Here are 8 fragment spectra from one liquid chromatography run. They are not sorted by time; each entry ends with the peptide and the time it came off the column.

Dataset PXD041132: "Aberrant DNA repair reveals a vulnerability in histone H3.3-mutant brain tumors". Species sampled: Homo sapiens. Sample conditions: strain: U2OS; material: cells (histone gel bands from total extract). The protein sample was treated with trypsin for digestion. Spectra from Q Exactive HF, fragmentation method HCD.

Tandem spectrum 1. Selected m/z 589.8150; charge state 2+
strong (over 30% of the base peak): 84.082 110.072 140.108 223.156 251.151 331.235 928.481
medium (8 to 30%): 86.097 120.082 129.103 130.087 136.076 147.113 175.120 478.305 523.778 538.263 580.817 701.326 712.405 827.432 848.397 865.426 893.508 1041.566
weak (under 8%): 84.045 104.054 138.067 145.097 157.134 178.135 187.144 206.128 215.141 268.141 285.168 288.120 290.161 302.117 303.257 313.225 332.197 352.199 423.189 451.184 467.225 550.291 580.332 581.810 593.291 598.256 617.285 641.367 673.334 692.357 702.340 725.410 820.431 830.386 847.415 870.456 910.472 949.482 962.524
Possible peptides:
1) HLTDAYFK(prop)K - 90%
Fragment ions: 84.082 is imm K-NH3, 86.097 is imm L/I, 110.072 is imm H, 120.082 is imm F, 129.103 is y1-H2O, 130.087 is y1-NH3, 136.076 is imm Y, 147.113 is y1, 187.144 is LT-CO internal, 215.141 is LT internal, 223.156 is a2, 251.151 is b2, 288.120 is TDA internal, 313.225 is y2-H2O, 331.235 is y2, 332.197 is FK(prop) internal, 352.199 is b3, 451.184 is TDAY internal, 467.225 is b4, 478.305 is y3, 538.263 is b5, 641.367 is y4, 673.334 is a6, 701.326 is b6, 712.405 is y5, 827.432 is y6, 830.386 is b7-H2O, 848.397 is b7, 910.472 is y7-H2O, 928.481 is y7, 1041.566 is y8
Eluted at 44.8 min

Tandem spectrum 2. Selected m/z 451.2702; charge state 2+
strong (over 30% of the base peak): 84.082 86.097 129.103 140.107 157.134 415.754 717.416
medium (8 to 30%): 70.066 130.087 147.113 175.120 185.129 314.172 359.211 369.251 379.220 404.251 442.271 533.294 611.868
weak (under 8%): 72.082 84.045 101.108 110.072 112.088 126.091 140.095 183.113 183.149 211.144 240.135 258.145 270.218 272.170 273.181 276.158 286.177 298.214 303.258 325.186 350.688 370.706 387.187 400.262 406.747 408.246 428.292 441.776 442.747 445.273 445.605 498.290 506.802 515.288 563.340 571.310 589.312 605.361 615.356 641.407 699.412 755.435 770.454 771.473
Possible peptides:
1) ALK(prop)EKEK - 90%
Fragment ions: 84.045 is imm E-H2O, 84.082 is imm K-NH3, 86.097 is imm L/I, 101.108 is imm K, 129.103 is y1-H2O, 130.087 is y1-NH3, 147.113 is y1, 157.134 is a2, 185.129 is b2, 258.145 is y2-H2O, 270.218 is LK(prop)-CO internal, 276.158 is y2, 286.177 is K(prop)E-CO internal, 298.214 is LK(prop) internal, 314.172 is K(prop)E internal, 359.211 is y5++, 369.251 is b3, 387.187 is EKE internal, 404.251 is y3, 406.747 is y6-H2O++, 415.754 is y6++, 442.271 is p-H2O++, 498.290 is b4, 515.288 is y4-H2O, 533.294 is y4, 571.310 is K(prop)EKE internal, 699.412 is y5-H2O, 717.416 is y5, 755.435 is b6
Eluted at 26.9 min

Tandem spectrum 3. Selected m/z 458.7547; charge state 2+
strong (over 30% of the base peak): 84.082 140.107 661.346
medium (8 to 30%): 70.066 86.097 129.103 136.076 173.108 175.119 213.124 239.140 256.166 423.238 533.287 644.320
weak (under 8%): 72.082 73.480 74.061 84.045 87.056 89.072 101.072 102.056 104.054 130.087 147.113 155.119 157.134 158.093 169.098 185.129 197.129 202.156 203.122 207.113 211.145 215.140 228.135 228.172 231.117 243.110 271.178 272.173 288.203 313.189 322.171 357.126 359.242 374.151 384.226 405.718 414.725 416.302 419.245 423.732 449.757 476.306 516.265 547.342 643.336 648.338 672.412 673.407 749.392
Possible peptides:
1) AK(prop)QNMIR - 90%
Fragment ions: 84.045 is imm Q-NH3, 86.097 is imm L/I, 87.056 is imm N, 101.072 is imm Q, 104.054 is imm M, 158.093 is y1-NH3, 175.119 is y1, 228.172 is a2, 239.140 is b2-NH3, 243.110 is QN internal, 256.166 is b2, 271.178 is y2-NH3, 288.203 is y2, 313.189 is K(prop)Q internal, 374.151 is QNM internal, 384.226 is b3, 414.725 is y6-NH3++, 419.245 is y3, 423.238 is y6++, 516.265 is y4-NH3, 533.287 is y4, 644.320 is y5-NH3, 661.346 is y5
Eluted at 36.6 min

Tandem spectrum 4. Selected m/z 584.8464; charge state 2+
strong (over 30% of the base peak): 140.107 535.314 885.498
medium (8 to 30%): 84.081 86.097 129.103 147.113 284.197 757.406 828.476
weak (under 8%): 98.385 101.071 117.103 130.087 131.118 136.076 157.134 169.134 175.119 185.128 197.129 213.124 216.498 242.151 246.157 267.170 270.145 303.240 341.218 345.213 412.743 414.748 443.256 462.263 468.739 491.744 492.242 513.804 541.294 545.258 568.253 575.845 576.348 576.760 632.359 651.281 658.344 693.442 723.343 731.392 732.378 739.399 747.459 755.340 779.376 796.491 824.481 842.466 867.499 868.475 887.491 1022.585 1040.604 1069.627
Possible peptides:
1) VK(prop)GPVRMPTK - 90%
Fragment ions: 84.081 is imm K-NH3, 129.103 is y1-H2O, 130.087 is y1-NH3, 147.113 is y1, 169.134 is PV-CO internal, 197.129 is PV internal, 242.151 is K(prop)G internal, 267.170 is b2-NH3, 284.197 is b2, 341.218 is b3, 345.213 is y3, 412.743 is b7++, 443.256 is y8++, 535.314 is y9++, 575.845 is p-H2O++, 632.359 is y5, 693.442 is b6, 796.491 is a7, 824.481 is b7, 828.476 is y7, 868.475 is y8-NH3, 885.498 is y8, 1022.585 is b9, 1069.627 is y9
Eluted at 39.4 min

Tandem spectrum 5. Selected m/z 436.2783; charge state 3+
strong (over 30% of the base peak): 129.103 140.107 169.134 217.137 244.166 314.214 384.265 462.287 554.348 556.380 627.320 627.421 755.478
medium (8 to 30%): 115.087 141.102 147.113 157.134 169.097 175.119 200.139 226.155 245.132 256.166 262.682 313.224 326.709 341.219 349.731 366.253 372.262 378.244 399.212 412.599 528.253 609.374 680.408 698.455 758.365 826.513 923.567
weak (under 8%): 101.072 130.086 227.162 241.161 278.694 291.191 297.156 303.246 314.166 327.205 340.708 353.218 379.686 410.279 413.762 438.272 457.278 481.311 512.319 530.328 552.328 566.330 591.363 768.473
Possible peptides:
1) AKK(prop)PAGAAK(prop)KPK - 85%
Fragment ions: 129.103 is y1-H2O, 130.086 is y1-NH3, 141.102 is PA-CO internal, 147.113 is y1, 169.097 is PA internal, 200.139 is b2, 226.155 is y2-H2O, 241.161 is b4++, 244.166 is y2, 256.166 is AK(prop) internal, 278.694 is y4++, 297.156 is PAGA internal, 313.224 is KK(prop) internal, 314.214 is y5++, 327.205 is AAK(prop) internal, 340.708 is b7++, 341.219 is y6-NH3++, 349.731 is y6++, 353.218 is K(prop)PA internal, 366.253 is b3-H2O, 372.262 is y3, 378.244 is y7++, 384.265 is b3, 410.279 is KK(prop)P internal, 412.599 is y11+++, 413.762 is y8++, 462.287 is y9++, 481.311 is b4, 554.348 is y10++, 556.380 is y4, 591.363 is b6-H2O, 609.374 is b6, 627.421 is y5, 680.408 is b7, 698.455 is y6, 755.478 is y7, 826.513 is y8, 923.567 is y9
Eluted at 30.0 min

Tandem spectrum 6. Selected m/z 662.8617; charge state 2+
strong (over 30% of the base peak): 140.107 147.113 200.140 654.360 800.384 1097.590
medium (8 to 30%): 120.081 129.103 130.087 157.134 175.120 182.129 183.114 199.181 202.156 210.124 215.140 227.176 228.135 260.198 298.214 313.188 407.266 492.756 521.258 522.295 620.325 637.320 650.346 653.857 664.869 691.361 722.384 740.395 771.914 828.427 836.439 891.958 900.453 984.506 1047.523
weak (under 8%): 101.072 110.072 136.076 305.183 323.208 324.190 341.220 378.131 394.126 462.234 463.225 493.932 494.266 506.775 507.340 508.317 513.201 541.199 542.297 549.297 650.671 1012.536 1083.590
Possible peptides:
1) QVLK(prop)YDDFLK - 90%
Fragment ions: 101.072 is a1, 120.081 is imm F, 129.103 is y1-H2O, 130.087 is y1-NH3, 136.076 is imm Y, 147.113 is y1, 200.140 is a2, 210.124 is b2-H2O, 228.135 is b2, 260.198 is y2, 298.214 is LK(prop) internal, 323.208 is b3-H2O, 324.190 is b3-NH3, 341.220 is b3, 378.131 is DDF internal, 394.126 is YDD internal, 407.266 is y3, 492.756 is y7++, 508.317 is b4-NH3, 522.295 is y4, 549.297 is y8++, 637.320 is y5, 653.857 is p-H2O++, 654.360 is p-H2O++ M+1, 800.384 is y6, 900.453 is b7-H2O, 984.506 is y7, 1047.523 is b8-H2O, 1097.590 is y8
Eluted at 58.3 min

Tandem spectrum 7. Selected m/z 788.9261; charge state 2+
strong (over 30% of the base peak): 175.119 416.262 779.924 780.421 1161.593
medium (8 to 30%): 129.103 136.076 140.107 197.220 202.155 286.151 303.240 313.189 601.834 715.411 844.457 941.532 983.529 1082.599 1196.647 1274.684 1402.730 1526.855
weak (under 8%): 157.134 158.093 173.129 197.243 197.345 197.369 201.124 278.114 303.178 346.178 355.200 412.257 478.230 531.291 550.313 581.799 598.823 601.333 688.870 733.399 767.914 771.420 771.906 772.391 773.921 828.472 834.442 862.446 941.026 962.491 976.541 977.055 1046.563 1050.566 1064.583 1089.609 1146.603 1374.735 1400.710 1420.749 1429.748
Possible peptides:
1) LSYNVREK(prop)DIQR - 90%
Fragment ions: 136.076 is imm Y, 158.093 is y1-NH3, 173.129 is a2, 175.119 is y1, 201.124 is b2, 278.114 is YN internal, 286.151 is y2-NH3, 303.178 is y2, 346.178 is b3-H2O, 416.262 is y3, 478.230 is b4, 531.291 is y4, 550.313 is y8++, 598.823 is y9-NH3++, 688.870 is y10++, 715.411 is y5, 733.399 is b6, 779.924 is p-H2O++, 780.421 is p-NH3++, 844.457 is y6, 862.446 is b7, 983.529 is y7-NH3, 1046.563 is b8, 1082.599 is y8-NH3, 1161.593 is b9, 1196.647 is y9-NH3, 1274.684 is b10, 1374.735 is a11, 1402.730 is b11
Eluted at 43.7 min

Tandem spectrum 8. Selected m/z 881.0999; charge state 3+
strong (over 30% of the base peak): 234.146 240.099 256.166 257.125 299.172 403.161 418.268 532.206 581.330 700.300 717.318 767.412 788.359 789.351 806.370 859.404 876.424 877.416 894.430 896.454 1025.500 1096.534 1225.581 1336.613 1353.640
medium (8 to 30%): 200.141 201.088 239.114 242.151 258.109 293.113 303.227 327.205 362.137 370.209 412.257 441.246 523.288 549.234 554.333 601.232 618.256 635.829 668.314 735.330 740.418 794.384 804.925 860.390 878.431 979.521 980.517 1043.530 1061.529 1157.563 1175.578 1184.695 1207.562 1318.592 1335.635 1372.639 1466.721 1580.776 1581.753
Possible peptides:
1) QQYESVAAK(prop)NLQEAEEWYK(prop)SK - 90%
Fragment ions: 201.088 is EA internal, 234.146 is y2, 239.114 is b2-H2O, 240.099 is b2-NH3, 242.151 is LQ internal, 256.166 is AK(prop) internal, 257.125 is b2, 258.109 is QE internal, 293.113 is YE internal, 299.172 is K(prop)N internal, 327.205 is AAK(prop) internal, 370.209 is AK(prop)N internal, 403.161 is b3-NH3, 412.257 is K(prop)NL internal, 418.268 is y3, 441.246 is AAK(prop)N internal, 532.206 is b4-NH3, 549.234 is b4, 581.330 is y4, 618.256 is b5-H2O, 635.829 is b11-H2O++, 668.314 is y10-H2O++, 717.318 is b6-H2O, 735.330 is b6, 767.412 is y5, 788.359 is b7-H2O, 789.351 is b7-NH3, 806.370 is b7, 859.404 is b8-H2O, 860.390 is b8-NH3, 877.416 is b8, 896.454 is y6, 1025.500 is y7, 1043.530 is b9-H2O, 1061.529 is b9, 1096.534 is y8, 1157.563 is b10-H2O, 1175.578 is b10, 1207.562 is y9-H2O, 1225.581 is y9, 1335.635 is y10-H2O, 1336.613 is y10-NH3, 1353.640 is y10, 1466.721 is y11, 1580.776 is y12
Eluted at 62.2 min